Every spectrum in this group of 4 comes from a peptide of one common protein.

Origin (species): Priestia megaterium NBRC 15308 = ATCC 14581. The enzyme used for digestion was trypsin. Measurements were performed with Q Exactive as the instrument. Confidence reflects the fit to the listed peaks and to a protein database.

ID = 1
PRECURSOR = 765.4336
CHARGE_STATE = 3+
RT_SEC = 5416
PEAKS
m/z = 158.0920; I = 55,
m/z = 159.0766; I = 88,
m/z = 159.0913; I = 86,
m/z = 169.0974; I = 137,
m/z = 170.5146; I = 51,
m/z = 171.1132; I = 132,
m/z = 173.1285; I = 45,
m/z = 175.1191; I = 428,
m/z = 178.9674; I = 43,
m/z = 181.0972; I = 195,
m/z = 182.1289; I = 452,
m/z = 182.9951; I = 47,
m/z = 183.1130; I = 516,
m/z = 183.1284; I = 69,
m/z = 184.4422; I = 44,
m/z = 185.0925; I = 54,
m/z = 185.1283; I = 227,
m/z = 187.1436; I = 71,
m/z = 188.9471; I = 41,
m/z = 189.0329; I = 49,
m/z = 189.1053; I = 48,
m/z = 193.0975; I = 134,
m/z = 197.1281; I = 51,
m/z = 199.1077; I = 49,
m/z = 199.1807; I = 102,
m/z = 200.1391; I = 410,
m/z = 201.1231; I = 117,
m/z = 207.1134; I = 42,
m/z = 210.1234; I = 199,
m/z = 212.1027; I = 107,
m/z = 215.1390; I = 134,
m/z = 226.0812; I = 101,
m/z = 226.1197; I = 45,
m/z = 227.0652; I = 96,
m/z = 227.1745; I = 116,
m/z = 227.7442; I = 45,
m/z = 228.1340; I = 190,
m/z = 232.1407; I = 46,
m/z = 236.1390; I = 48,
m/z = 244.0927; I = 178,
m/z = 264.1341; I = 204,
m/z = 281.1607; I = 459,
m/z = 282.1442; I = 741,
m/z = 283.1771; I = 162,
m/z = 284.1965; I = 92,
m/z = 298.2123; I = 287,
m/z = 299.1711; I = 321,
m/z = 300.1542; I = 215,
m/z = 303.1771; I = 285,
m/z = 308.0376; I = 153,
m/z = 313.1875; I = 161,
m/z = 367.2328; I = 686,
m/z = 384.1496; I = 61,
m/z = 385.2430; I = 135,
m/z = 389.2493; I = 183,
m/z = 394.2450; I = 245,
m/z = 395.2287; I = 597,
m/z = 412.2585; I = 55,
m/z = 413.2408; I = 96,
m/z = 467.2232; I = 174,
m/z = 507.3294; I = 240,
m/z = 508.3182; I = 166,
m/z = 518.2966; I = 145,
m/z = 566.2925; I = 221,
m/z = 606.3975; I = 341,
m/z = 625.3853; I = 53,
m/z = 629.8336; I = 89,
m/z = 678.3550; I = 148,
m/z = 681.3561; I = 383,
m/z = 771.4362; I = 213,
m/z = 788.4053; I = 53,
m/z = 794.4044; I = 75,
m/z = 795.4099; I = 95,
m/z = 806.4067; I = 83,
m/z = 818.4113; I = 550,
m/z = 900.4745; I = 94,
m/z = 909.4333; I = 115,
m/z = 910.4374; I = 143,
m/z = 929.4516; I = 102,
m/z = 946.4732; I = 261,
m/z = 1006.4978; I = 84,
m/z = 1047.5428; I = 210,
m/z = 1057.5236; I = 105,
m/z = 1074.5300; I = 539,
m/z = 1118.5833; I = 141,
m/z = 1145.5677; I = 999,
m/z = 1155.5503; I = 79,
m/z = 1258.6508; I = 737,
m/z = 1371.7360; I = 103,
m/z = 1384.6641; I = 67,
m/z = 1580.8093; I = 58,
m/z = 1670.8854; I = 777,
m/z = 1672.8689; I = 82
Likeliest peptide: QVAILVPTTILAQQHYETIR
Chance of being right: 99%
Annotation:
ion	m/z
y1	175.1191
y3	389.2493
y4	518.2966
y5	681.3561
y6	818.4113
y7	946.4732
y8	1074.5300
y9	1145.5677
y10	1258.6508
y10^2	629.8336
y11	1371.7360
y14	1670.8854
b2	228.1340
b3	299.1711
b4	412.2585
y1-NH3	158.0920
y7-NH3	929.4516
b2-H2O	210.1234
b3-H2O	281.1607
b3-NH3	282.1442
b4-H2O	394.2450
b4-NH3	395.2287
b5-H2O	507.3294
b5-NH3	508.3182
b6-H2O	606.3975
a2	200.1391
internal-VA	171.1132
internal-PT-H2O	181.0972
internal-AI	185.1283
internal-TI-CO	187.1436
internal-VP	197.1281
internal-PT	199.1077
internal-IL-CO	199.1807
internal-TI	215.1390
internal-IL	227.1745
internal-VAI	284.1965
internal-AIL	298.2123
internal-PTT	300.1542
internal-LAQ	313.1875
internal-PTTI	413.2408

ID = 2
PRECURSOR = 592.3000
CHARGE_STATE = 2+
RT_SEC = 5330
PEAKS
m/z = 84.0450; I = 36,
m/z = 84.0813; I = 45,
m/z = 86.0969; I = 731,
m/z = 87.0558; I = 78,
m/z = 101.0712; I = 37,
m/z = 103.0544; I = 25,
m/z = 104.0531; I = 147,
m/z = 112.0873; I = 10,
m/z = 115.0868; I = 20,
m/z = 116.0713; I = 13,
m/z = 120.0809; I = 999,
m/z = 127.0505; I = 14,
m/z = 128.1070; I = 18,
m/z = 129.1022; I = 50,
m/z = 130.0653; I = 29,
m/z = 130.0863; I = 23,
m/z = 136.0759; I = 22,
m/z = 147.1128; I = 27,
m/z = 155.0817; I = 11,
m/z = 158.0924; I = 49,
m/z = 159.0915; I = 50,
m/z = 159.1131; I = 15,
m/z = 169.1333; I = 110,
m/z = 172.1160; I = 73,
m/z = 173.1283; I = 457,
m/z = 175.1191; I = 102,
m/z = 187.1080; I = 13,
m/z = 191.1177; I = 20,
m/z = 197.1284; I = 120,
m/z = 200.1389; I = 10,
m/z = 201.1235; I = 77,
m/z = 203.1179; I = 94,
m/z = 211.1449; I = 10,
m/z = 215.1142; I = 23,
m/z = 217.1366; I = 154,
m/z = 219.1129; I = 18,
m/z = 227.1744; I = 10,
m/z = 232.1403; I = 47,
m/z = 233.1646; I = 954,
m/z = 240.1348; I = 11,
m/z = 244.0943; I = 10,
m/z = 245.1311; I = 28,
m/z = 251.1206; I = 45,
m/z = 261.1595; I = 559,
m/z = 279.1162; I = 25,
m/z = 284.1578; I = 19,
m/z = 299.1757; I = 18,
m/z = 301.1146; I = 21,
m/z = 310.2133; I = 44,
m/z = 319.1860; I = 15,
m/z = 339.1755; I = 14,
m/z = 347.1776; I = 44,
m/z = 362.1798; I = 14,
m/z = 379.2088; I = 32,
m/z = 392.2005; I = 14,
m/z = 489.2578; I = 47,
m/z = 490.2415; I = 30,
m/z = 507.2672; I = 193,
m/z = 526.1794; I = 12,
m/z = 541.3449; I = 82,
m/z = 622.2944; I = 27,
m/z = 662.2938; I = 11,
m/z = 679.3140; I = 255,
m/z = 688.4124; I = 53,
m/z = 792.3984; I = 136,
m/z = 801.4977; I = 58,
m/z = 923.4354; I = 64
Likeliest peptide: LFMLGDQFGR
Chance of being right: 99%
Annotation:
ion	m/z
y1	175.1191
y2	232.1403
y3	379.2088
y4	507.2672
y5	622.2944
y6	679.3140
y7	792.3984
y8	923.4354
b2	261.1595
b3	392.2005
y1-NH3	158.0924
y2-NH3	215.1142
y3-NH3	362.1798
y4-H2O	489.2578
y4-NH3	490.2415
y6-NH3	662.2938
a2	233.1646
internal-ML-CO	217.1366
internal-DQ	244.0943
internal-ML	245.1311
internal-FM-CO	251.1206
internal-FM	279.1162
internal-GDQ	301.1146
imm(Q-NH3)	84.0450
imm(L/I)	86.0969
imm(Q)	101.0712
imm(M)	104.0531
imm(R-NH3)	112.0873
imm(F)	120.0809

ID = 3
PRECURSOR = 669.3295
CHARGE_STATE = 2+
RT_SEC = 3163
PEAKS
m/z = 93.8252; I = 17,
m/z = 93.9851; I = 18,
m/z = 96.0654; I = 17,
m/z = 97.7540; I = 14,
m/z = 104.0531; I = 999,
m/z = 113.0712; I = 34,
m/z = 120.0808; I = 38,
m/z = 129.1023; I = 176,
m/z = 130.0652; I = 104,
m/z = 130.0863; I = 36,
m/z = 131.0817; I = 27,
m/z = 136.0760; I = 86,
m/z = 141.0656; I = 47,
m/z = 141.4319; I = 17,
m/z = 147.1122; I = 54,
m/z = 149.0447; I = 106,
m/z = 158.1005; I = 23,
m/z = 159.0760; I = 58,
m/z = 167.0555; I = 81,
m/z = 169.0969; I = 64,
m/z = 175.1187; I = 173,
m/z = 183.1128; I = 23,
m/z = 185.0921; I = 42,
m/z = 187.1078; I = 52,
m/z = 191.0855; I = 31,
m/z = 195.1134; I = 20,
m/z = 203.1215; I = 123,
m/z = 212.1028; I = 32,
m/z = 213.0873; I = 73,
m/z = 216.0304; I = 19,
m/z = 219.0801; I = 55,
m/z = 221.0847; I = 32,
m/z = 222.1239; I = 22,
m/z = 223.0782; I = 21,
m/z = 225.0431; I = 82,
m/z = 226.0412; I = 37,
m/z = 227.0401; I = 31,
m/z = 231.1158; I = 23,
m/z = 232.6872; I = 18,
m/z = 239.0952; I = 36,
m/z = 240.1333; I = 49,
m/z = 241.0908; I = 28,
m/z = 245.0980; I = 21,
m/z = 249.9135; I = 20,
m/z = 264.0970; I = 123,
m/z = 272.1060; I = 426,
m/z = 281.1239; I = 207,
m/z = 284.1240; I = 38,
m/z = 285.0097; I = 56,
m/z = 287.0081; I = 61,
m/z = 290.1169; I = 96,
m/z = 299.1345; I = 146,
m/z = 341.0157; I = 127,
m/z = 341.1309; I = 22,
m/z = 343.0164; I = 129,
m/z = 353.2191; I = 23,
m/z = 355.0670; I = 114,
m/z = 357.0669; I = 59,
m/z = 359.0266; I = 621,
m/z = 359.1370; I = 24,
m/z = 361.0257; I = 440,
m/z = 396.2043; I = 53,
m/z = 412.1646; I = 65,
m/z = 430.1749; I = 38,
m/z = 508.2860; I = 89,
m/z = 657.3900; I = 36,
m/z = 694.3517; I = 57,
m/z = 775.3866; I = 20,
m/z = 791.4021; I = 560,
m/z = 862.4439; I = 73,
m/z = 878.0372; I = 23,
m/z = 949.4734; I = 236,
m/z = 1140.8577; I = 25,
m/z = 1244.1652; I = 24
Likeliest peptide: ASMVSAPGEFSVR
Chance of being right: 99%
Annotation:
ion	m/z
y1	175.1187
y4	508.2860
y6	694.3517
y7	791.4021
y7^2	396.2043
y8	862.4439
y9	949.4734
b2	159.0760
b3	290.1169
b2-H2O	141.0656
b3-H2O	272.1060
a2	131.0817
internal-AP	169.0969
internal-VS	187.1078
internal-SM-CO	191.0855
internal-MV-CO	203.1215
internal-SM	219.0801
internal-MV	231.1158
internal-PGE	284.1240
imm(M)	104.0531
imm(F)	120.0808

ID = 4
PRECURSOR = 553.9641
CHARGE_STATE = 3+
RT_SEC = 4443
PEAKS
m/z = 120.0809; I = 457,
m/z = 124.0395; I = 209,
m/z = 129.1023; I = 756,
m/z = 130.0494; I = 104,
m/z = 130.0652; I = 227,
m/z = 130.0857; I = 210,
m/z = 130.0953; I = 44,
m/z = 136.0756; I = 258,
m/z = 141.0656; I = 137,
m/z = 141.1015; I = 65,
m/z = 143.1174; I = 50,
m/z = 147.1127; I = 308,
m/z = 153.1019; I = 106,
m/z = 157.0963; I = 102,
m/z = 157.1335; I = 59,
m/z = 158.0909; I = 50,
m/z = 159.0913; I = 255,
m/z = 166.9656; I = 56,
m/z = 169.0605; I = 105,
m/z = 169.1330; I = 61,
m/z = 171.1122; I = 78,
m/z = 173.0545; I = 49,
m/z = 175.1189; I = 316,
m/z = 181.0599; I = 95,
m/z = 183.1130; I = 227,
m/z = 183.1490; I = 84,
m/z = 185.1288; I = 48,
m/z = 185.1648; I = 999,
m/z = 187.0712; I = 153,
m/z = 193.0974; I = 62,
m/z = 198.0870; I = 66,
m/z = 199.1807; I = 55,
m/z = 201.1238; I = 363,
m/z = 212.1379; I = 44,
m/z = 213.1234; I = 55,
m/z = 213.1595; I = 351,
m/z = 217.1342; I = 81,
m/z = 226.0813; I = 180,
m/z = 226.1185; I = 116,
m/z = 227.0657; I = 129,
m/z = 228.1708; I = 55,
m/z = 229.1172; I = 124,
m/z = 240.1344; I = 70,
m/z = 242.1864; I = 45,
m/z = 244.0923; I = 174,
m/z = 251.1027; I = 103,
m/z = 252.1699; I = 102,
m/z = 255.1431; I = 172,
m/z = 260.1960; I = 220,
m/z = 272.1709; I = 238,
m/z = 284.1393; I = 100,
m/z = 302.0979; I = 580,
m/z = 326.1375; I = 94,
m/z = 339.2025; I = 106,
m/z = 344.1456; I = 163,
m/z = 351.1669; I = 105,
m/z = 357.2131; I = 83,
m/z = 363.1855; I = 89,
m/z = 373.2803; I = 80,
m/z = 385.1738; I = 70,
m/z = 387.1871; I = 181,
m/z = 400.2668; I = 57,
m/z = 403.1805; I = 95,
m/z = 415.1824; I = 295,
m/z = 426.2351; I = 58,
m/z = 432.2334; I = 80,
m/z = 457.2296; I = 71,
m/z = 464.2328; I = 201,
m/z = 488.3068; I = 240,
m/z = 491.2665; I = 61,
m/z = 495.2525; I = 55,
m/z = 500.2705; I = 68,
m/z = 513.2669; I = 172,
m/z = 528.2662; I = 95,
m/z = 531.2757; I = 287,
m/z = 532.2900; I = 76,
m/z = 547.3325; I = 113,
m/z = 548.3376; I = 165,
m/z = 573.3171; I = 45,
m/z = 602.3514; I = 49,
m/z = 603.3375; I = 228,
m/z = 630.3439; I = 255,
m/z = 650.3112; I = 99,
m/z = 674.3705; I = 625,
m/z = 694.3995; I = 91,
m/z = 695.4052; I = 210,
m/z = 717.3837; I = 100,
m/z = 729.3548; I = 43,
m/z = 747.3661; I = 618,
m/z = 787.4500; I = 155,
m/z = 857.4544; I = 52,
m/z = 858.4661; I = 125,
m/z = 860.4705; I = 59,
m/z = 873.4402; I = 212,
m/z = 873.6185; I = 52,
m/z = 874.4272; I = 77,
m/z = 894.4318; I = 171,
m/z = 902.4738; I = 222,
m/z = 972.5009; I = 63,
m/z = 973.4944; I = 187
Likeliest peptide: KVESSVQDIADDLIK
Chance of being right: 99%
Annotation:
ion	m/z
y1	147.1127
y2	260.1960
y3	373.2803
y4	488.3068
y5	603.3375
y6	674.3705
y7	787.4500
y8	902.4738
b2	228.1708
b3	357.2131
b5	531.2757
b6	630.3439
y1-H2O	129.1023
y1-NH3	130.0857
y2-H2O	242.1864
b3-H2O	339.2025
b4-H2O	426.2351
b5-H2O	513.2669
a6	602.3514
internal-ADD	302.0979
internal-DDL	344.1456
internal-VESS	403.1805
internal-DDLI	457.2296
Probably co-isolated: EGEVDGVDYFFKPR [z=3] - y1 175.1189, b2 187.0712, y2 272.1709, y3 400.2668, b4 415.1824, y4 547.3325, y5 694.3995

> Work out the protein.
Transcription-repair-coupling factor (mfd, A0A0B6A6E9).

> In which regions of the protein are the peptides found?
ASMVSAPGEFSVR (165-177), KVESSVQDIADDLIK (579-593), QVAILVPTTILAQQHYETIR (674-693), LFMLGDQFGR (1121-1130).

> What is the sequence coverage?
covered=58; length=1176 residues; coverage=5%